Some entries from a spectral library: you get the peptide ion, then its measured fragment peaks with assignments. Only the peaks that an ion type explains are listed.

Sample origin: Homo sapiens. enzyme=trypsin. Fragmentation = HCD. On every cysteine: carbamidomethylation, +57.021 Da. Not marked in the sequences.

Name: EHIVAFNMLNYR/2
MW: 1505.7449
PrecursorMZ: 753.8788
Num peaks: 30
110.072 13 imm(H)
120.081 5 imm(F)
136.076 13 imm(Y)
175.119 9 y1
185.165 4 internal IV-28
213.160 3 internal IV
223.156 6 internal HI-28
228.134 7 internal LN
239.114 5 a2
249.098 61 b2-18
251.151 6 internal HI
267.109 100 b2
338.183 3 y2
362.183 22 b3-18
380.193 66 b3
452.225 4 y3
461.251 8 b4-18
479.262 10 b4
532.289 5 b5-18
550.299 6 b5
565.311 4 y4
689.359 4 y11(2+)
696.349 5 y5
744.874 3 precursor-18(2+)
810.392 14 y6
957.461 30 y7
1028.499 62 y8
1110.542 4 y9-17
1127.568 80 y9
1240.652 42 y10
Assignment confidence: near certain, 99%

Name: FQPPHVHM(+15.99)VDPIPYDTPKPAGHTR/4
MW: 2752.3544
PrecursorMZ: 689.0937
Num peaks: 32
110.071 3 imm(H)
120.081 93 imm(F)
226.154 10 internal PK
237.135 3 internal HV
248.138 4 a2
259.107 25 b2-17
276.133 49 b2
376.149 10 internal PYD
431.238 6 internal PPHV
432.244 7 y8(2+)
447.228 6 y12(3+)
477.197 7 internal PYDT
482.769 14 y9(2+)
568.299 4 internal PPHVH
620.311 9 y22(4+)
620.563 13 y22(4+)+i
638.335 33 y6
661.333 10 y12-18(2+)
670.339 100 y12(2+)
683.334 4 y18(3+)
715.332 3 internal PPHVHM(+15.99)
762.048 13 b20(3+)
775.406 36 y14(2+)
794.395 11 y21(3+)
832.918 5 y15(2+)
863.482 25 y8
882.456 3 y16(2+)
964.530 10 y9
992.506 4 y18-64(2+)
1024.503 5 y18(2+)
1079.557 7 y10
1339.671 27 y12
Assignment confidence: near certain, 99%

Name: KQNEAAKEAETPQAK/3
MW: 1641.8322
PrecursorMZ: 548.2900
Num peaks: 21
129.103 100 y1-18
147.114 14 y1
200.142 7 y2-18
218.152 5 y2
240.136 11 b2-17
244.093 6 internal NE
441.725 8 b8-17(2+)
443.266 47 y4
450.239 14 b8(2+)
501.272 10 y9(2+)
542.291 7 precursor-18(3+)
542.615 24 precursor-17(3+)
542.946 32 precursor-17(3+)+i
544.313 29 y5
625.302 11 b6-17
642.326 26 b6
673.352 22 y6
744.402 48 y7
748.880 13 b14(2+)
770.413 8 b7
873.438 32 y8
Assignment confidence: near certain, 99%